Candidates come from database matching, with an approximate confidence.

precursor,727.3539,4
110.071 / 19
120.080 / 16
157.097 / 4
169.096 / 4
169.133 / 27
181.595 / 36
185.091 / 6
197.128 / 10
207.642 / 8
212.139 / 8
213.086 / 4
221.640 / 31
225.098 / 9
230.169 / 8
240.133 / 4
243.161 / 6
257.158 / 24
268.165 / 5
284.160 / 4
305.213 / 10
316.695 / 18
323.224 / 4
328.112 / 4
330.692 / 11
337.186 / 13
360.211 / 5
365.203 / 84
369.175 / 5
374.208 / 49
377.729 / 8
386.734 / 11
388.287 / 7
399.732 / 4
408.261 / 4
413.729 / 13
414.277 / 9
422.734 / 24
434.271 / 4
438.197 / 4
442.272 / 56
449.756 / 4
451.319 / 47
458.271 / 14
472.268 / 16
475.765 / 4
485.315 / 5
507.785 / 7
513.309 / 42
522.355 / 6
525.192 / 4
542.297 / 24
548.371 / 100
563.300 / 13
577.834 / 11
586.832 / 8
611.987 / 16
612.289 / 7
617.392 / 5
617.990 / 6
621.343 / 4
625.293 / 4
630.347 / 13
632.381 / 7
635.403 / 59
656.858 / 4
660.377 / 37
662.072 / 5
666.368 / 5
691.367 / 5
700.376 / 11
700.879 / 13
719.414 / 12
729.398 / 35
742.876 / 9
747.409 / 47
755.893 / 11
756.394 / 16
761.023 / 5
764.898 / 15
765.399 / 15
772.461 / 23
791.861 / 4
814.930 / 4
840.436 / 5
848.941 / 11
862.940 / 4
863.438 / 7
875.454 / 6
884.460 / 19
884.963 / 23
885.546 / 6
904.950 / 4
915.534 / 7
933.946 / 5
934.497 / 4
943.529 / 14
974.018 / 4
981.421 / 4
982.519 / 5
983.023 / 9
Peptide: (tmtpro)-HAFSPVAS(ph)VESAS(ph)GETLHSPK(tmtpro) - 55%; (tmtpro)-HAFSPVAS(ph)VES(ph)ASGETLHSPK(tmtpro) - 40%
The doubt is over which residue is modified.
Protein match: Alpha-2-HS-glycoprotein (Ahsg, P29699); Residues: 302-322; Protein's organism: Mus musculus
Labelled peaks for the leading candidate: y2 (548.37), b4-H2O++ (365.20), y3 (635.40), b1 (442.27), b4++ (374.21), b4 (747.41), y1 (451.32), b2 (513.31), b3 (660.38), b4-H2O (729.40), b1++ (221.64), internal PV-CO (169.13), b2++ (257.16), b8-H3PO4++ (542.30), b5++ (422.73), y4 (772.46), imm(H) (110.07), imm(F) (120.08), b6++ (472.27), y12-H3PO4++ iso1 (765.40), y12-H3PO4++ (764.90), b6 (943.53), b5-H2O++ (413.73), y11-H3PO4++ iso1 (700.88), a4 (719.41), y4++ (386.73), y11-H3PO4++ (700.38), b3++ (330.69), internal PV (197.13), tag ion (305.21), internal HS (225.10), a1 (414.28), y8++ (586.83), y4-H2O++ (377.73), a6 (915.53), b7++ (507.79), a3 (632.38), y5 (885.55), internal SP (185.09), y3-H2O (617.39), internal PVA (268.17), a2 (485.32), y5-H2O++ (434.27), y9-H3PO4++ (621.34), y10-H3PO4++ (656.86), internal SPV (284.16), internal SP-CO (157.10)

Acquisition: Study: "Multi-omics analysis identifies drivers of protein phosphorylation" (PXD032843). This one is from Mus musculus. Conditions of this sample: strain: Collaborative Cross strains (mixed in multiplex); material: heart; treatment: fasted 6 hours; extract: Fe-NTA phosphopeptide enrichment; multiplexed samples: male and female mice of 58 Collaborative Cross strains plus pooled reference. Protease used: trypsin. For these spectra the fragmentation method was HCD.